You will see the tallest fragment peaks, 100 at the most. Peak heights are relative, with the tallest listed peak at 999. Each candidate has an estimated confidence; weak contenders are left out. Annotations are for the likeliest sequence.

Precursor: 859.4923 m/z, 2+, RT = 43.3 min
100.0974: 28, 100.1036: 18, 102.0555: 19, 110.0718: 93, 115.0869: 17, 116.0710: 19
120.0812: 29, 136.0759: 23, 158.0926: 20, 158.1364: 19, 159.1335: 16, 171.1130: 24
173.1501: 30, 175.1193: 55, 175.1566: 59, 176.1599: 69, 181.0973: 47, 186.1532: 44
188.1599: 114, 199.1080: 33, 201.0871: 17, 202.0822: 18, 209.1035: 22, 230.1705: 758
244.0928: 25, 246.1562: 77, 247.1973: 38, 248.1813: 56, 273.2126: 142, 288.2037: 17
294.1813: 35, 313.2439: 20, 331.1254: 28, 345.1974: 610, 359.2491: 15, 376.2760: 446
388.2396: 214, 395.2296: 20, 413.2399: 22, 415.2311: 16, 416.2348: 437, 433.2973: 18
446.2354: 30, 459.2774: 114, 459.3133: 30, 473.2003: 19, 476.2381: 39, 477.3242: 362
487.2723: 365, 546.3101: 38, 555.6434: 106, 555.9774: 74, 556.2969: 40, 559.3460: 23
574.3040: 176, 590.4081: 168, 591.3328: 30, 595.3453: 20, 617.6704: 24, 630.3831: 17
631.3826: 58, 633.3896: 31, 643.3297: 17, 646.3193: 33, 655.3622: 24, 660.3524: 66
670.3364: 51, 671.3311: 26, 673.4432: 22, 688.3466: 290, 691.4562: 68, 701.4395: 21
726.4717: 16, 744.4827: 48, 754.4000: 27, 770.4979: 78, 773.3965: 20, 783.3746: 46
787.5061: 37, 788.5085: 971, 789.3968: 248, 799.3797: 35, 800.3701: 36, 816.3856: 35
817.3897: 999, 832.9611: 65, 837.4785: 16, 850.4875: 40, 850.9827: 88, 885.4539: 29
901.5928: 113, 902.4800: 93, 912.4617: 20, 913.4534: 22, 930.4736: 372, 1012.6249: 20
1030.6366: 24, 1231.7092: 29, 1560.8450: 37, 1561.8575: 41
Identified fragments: y1 at 376.2760, y2 at 477.3242, y3 at 590.4081, y4 at 691.4562, y5 at 788.5085, y6 at 901.5928, y7 at 1030.6366, y9 at 1231.7092, b1 at 345.1974, b2 at 416.2348, b3 at 487.2723, b4 at 574.3040, b5 at 688.3466, b6 at 817.3897, b7 at 930.4736, y1-NH3 at 359.2491, y2-H2O at 459.3133, y4-H2O at 673.4432, y5-H2O at 770.4979, y7-H2O at 1012.6249, b4-H2O at 556.2969, b5-H2O at 670.3364, b6-H2O at 799.3797, b6-NH3 at 800.3701, b7-H2O at 912.4617, b7-NH3 at 913.4534, a2 at 388.2396, a3 at 459.2774, a4 at 546.3101, a5 at 660.3524, a6 at 789.3968, a7 at 902.4800, prec-H2O 2+ at 850.4875, prec-NH3 2+ at 850.9827, int PT-CO at 171.1130, int PT-H2O at 181.0973, int PT at 199.1080, int SN at 202.0822, int NE at 244.0928, int SNE at 331.1254, int PTLT at 413.2399, imm(E) at 102.0555, whole tag at 230.1705
Candidate sequences:
1. (tmt)-DAASNEIPTLTK(tmt) (very strong)
Modifications: a TMT 6/10/11-plex tag on the N-terminus and a TMT 6/10/11-plex tag on K12; Mass error: +2.1 ppm; Bonds covered: 11 of 11; Organism: Mus musculus; Neutral mass: 1716.970 Da; Residues the ladder does not order: none

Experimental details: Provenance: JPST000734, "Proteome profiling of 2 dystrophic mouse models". Species: Mus musculus. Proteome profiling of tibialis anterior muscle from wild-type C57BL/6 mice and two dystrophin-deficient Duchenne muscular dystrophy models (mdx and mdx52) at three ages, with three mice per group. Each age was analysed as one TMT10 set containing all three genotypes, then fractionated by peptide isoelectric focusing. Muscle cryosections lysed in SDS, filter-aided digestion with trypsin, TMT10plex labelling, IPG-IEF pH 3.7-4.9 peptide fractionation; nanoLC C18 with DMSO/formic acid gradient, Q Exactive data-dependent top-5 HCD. Recorded for this sample: strain: C57BL/6 background; material: tibialis anterior muscle; health: mixed: healthy and Duchenne muscular dystrophy models; multiplexed genotypes: wild type, mdx, mdx52 (3 mice each); fraction: IEF fraction 32. Digestion was done with trypsin. These are HCD spectra acquired on Q Exactive.